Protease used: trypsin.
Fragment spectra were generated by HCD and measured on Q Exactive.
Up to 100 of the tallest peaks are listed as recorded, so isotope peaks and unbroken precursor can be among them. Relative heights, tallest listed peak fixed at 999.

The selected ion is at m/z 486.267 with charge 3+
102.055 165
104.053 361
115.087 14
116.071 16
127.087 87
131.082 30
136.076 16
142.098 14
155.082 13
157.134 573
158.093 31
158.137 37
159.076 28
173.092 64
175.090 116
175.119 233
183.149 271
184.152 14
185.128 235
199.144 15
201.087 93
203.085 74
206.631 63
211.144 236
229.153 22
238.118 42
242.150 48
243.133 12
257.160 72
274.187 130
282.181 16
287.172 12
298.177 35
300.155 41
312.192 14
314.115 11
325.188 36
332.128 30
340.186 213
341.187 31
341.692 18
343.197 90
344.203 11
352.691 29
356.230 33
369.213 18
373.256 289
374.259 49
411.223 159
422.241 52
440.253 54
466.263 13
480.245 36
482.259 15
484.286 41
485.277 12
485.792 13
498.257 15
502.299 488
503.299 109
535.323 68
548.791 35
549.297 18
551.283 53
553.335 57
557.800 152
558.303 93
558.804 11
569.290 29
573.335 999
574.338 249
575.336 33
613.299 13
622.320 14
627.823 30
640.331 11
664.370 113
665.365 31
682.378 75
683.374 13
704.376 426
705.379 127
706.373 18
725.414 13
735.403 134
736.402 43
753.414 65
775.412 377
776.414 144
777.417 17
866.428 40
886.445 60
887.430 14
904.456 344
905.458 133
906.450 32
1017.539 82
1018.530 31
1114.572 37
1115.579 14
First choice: unassigned
Observed mass: 1455.779 Da